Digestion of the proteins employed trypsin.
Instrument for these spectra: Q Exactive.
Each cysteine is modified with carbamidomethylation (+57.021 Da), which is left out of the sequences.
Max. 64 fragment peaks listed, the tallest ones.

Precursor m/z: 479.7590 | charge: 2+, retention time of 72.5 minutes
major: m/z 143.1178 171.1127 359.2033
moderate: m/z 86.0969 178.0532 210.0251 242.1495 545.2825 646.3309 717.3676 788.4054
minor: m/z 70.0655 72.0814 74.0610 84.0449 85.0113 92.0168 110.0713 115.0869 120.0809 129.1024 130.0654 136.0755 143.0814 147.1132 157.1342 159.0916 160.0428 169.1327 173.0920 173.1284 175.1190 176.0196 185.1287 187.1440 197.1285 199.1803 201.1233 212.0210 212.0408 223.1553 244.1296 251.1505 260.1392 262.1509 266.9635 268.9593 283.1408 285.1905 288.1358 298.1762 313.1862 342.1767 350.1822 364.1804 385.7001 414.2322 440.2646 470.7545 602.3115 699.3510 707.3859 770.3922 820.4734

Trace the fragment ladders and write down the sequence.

With m/z 479.7590 and charge 2+, the precursor has a neutral mass of 957.503 Da.

The y ions, taken from the C-terminus, build up from water plus a proton (19.018):
y1 175.1190: +156.1012 = R
y2 262.1509: +87.0319 = S
y3 359.2033: +97.0524 = P
y4 545.2825: +186.0792 = W
y5 646.3309: +101.0484 = T
y6 717.3676: +71.0367 = A
y7 788.4054: +71.0378 = A
From the final y ion to the full peptide (MH+): 170.11 = possibly A + V, or G + L/I (order not shown)

Here is the b series, read from the N-terminus and starting from a proton (1.007):
b2 171.1127: +170.1054 = possibly A + V, or G + L/I (order not shown)
b3 242.1495: +71.0368 = A
b4 313.1862: +71.0367 = A
b5 414.2322: +101.0460 = T

What the steps support is <gap 170.1054>AATWPSR; they leave the rest open.

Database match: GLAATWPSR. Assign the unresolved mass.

170.1054 = GL (calculated 170.106)
Peptide mass: 957.503 Da (calculated).

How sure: 99%
Annotated peaks: 70.0655 -> immonium P, 74.0610 -> immonium T, 86.0969 -> immonium L/I, 115.0869 -> internal AA-CO, 143.0814 -> internal AA, 143.1178 -> a2, 157.1342 -> internal LA-CO, 159.0916 -> immonium W, 171.1127 -> b2, 173.0920 -> internal AT, 175.1190 -> y1, 185.1287 -> internal LA, 242.1495 -> b3, 244.1296 -> internal AAT, 260.1392 -> internal TW-CO, 262.1509 -> y2, 285.1905 -> a4, 288.1358 -> internal TW, 313.1862 -> b4, 342.1767 -> y3-NH3, 350.1822 -> y6-H2O++, 359.2033 -> y3, 385.7001 -> y7-H2O++, 414.2322 -> b5, 470.7545 -> prec-H2O++, 545.2825 -> y4, 646.3309 -> y5, 699.3510 -> y6-H2O, 717.3676 -> y6, 770.3922 -> y7-H2O, 788.4054 -> y7